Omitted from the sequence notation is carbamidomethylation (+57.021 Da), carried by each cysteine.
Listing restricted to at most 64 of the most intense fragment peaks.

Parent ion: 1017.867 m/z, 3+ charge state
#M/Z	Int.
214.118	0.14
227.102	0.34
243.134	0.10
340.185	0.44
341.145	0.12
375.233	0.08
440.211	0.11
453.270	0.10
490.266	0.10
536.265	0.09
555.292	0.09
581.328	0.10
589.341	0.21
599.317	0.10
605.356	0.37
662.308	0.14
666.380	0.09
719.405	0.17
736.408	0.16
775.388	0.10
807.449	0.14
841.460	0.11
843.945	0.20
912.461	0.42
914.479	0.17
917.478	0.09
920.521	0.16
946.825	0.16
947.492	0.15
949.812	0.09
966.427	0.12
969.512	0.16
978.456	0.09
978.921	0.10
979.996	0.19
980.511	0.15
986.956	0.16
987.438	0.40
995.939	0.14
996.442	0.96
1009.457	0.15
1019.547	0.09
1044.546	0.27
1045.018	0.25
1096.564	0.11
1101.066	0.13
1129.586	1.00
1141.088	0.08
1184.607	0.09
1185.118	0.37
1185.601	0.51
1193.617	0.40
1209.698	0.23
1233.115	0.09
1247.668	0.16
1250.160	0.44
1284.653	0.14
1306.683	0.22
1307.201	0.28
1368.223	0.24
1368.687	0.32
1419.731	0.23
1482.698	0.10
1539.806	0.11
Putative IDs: {"VNPELLQGLEMFQDLDLRPENLQAIR": 0.90}
Monoisotopic mass: 3050.5859 Da
Bond coverage: 11 of 25
Species: Bacillus atrophaeus
Measured neutral mass: 3050.579 Da
Residues whose order the peaks leave open: V1-N2, P3-E4, F12-D14, L15-D16, L17-R26
Ion assignments: [(1209.70, "y10"), (605.36, "y10++"), (719.41, "y12++"), (914.48, "y15++"), (980.00, "y16++"), (1044.55, "y17++"), (1101.07, "y18++"), (1129.59, "y19++"), (1193.62, "y20++"), (1250.16, "y21++"), (1306.68, "y22++"), (1419.73, "y24++"), (946.83, "y24+++"), (214.12, "b2"), (440.21, "b4"), (666.38, "b6"), (1184.61, "y20-H2O++"), (1185.12, "y20-NH3++"), (536.27, "b5-NH3"), (1482.70, "b13-NH3"), (1096.56, "b19-NH3++"), (340.19, "int(PEL)"), (341.15, "int(NPE)"), (453.27, "int(PELL)"), (581.33, "int(PELLQ)")]

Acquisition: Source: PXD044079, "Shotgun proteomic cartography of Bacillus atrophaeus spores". This sample is of Bacillus atrophaeus ATCC 9372 origin. Sample conditions: strain: ATCC 9372; material: spores; extract: SDS-PAGE single band, trypsin digest. Enzyme: trypsin. Spectrometer: Q Exactive HF.